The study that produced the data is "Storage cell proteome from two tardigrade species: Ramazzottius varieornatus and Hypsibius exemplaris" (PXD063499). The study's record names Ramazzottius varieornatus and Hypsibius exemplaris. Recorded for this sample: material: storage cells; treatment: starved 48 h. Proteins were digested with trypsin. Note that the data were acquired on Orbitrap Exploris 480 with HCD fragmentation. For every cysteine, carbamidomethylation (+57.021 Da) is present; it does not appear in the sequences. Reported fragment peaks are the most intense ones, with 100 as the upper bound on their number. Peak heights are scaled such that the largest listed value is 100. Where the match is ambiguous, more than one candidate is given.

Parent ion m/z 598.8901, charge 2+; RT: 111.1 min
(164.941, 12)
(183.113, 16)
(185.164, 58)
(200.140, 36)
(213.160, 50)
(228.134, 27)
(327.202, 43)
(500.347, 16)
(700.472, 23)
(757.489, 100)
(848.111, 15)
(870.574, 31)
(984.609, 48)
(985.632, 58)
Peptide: VLNLGSLIVLR
Assignment confidence: 99%
Modified residues: none
Elemental formula: C55H101N15O14
Source protein: Uncharacterized protein (RvY_02632-1, A0A1D1USG4)
Protein positions: 410-420
Observed mass: 1195.766 Da
Order not fixed by the main ion series: V1-L2, S6-L7, I8-R11
Assignments: a2 at 185.16, int(LN-CO) at 200.14, b2 at 213.16, int(LN) at 228.13, b3 at 327.20, y4 at 500.35, y6 at 700.47, y7 at 757.49, y8 at 870.57, y9 at 984.61